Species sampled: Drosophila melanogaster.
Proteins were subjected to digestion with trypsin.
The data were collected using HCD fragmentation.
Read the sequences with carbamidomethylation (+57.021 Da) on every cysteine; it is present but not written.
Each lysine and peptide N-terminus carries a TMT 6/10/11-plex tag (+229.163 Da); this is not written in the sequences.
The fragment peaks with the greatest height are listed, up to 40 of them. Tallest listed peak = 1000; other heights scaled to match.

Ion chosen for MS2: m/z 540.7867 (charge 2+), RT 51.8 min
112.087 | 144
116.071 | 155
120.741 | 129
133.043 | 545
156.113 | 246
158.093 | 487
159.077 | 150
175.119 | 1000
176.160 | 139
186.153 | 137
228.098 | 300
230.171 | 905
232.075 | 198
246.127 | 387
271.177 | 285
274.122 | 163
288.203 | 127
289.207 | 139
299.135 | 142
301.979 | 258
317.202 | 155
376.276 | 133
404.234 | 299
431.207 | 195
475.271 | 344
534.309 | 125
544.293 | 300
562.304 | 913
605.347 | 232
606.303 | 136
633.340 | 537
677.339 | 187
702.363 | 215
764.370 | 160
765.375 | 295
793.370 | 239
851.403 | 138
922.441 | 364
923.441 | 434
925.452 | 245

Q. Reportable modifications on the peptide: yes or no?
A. No modification to report.

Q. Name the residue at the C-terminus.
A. Arginine, symbol R.

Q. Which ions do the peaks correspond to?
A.
m/z 175.119: y1 +R
m/z 288.203: y2 +L
m/z 606.303: y5 +SAC
m/z 677.339: y6 +A
m/z 764.370: y7 +S
m/z 317.202: b1 +S
m/z 404.234: b2 +S
m/z 475.271: b3 +A
m/z 562.304: b4 +S
m/z 633.340: b5 +A
m/z 793.370: b6 +C
m/z 158.093: y1-NH3
m/z 271.177: y2-NH3
m/z 431.207: y3-NH3
m/z 544.293: b4-H2O
m/z 289.207: a1
m/z 534.309: a4
m/z 605.347: a5
m/z 765.375: a6
m/z 159.077: int. SA
m/z 232.075: int. AC
m/z 246.127: int. CL-CO
m/z 274.122: int. CL
m/z 112.087: Imm-R-NH3
m/z 133.043: Imm-C(cam)
m/z 230.171: whole tag

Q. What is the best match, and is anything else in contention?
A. {"SSASACLR": 0.99}

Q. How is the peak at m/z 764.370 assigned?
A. The signal at m/z 764.370 is annotated y7: the last 7 residues (SASACLR), charge 1+.